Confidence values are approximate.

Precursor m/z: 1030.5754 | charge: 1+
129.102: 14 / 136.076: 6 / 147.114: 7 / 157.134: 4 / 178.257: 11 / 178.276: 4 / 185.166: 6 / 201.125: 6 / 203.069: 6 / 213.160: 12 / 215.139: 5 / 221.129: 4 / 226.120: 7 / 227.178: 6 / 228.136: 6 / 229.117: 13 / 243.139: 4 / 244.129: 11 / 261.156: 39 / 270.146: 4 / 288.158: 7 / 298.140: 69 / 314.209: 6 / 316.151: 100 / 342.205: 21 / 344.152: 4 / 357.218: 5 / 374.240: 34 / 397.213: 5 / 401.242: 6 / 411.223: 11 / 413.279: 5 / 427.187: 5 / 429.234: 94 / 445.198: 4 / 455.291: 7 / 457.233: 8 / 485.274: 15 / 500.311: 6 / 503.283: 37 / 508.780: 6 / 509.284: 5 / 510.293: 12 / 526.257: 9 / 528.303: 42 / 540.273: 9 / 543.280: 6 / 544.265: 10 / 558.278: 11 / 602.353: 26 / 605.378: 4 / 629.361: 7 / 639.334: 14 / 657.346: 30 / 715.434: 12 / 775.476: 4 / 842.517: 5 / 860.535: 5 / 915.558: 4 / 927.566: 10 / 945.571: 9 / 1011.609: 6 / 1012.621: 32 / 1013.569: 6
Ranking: {"DSILVEINK": "99%"}
Mods: none
Chemical formula: C45H79N11O16
Matched intensity: 65%
Bond coverage: 8 of 8
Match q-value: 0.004
From protein: Plexin-B2 (PLXNB2, O15031)
Taxon: Homo sapiens
Measured neutral mass: 1029.568 Da
Peak labels: y1-H2O 129.10; y1 147.11; int(LV-CO) 185.17; int(SI) 201.13; b2 203.07; int(LV) 213.16; int(IN) 228.14; int(VE) 229.12; y2 261.16; a3 288.16; int(SIL) 314.21; b3 316.15; int(LVE) 342.21; y3 374.24; a4 401.24; b4-H2O 411.22; int(SILV) 413.28; b4 429.23; y4-H2O 485.27; a5 500.31; y4 503.28; b5-H2O 510.29; b5 528.30; y5 602.35; b6-H2O 639.33; b6 657.35; y6 715.43; y8 915.56

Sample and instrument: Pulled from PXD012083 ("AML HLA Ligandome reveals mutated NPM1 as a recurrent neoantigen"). Sample from Homo sapiens. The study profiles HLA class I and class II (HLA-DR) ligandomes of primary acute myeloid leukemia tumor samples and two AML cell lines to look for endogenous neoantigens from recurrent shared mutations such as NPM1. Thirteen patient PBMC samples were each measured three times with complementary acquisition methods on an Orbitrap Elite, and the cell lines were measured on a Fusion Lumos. Recorded for this sample: clinical group: acute myeloid leukemia; extract: HLA-bound peptides (immunoprecipitation). Data were acquired on peptides that had not been treated with a protease. The fragments were produced by HCD.